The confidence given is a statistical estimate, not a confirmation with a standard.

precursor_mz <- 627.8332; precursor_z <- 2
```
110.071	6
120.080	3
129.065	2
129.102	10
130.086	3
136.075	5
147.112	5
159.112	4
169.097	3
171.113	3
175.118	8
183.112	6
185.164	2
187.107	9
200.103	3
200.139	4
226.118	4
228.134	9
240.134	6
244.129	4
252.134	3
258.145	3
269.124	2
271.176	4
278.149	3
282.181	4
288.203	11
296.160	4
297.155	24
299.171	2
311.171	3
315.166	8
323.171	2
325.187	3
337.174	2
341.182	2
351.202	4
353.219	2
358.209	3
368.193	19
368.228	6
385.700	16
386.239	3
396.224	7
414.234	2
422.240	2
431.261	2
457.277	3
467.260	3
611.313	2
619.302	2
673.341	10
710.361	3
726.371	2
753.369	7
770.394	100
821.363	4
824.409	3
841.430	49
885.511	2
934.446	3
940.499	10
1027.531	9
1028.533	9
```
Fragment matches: y1 +R 175.118; y5 673.341; y6 +P 770.394; y6++ 385.700; y7 +A 841.430; y8 +V 940.499; y9 +S 1027.531; b2 +AG 129.065; b3 +V 228.134; b4 +S 315.166; b5 +V 414.234; y6-NH3 753.369; y7-NH3 824.409; b4-H2O 297.155; b5-H2O 396.224; b6-H2O 467.260; a3 200.139; a5 386.239; internal VS-CO 159.112; internal AP 169.097; internal VA 171.113; internal VS 187.107; internal GVS-H2O 226.118; internal SVA-H2O 240.134; internal GVS 244.129; internal SVA 258.145; internal PPT-H2O 278.149; internal PPT 296.160; y9 isotope 1028.533
Top hit: AGVSVAPPTNWR - almost certain, 99%
Chemical formula: C56H87N17O16
Monoisotopic mass: 1253.6517 Da
Share of listed intensity explained: 70%
Cleavages seen: 7 of 11
Observed mass: 1253.652 Da

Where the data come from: Biological source: Prevotella intermedia ATCC 25611 = DSM 20706. Experimental condition: strain: ATCC 25611; medium: brain-heart infusion and tryptic soy broth with hemin, vitamin K and cysteine; time: 24 h growth. Proteins were digested with trypsin. Spectra were acquired on Orbitrap Fusion Lumos.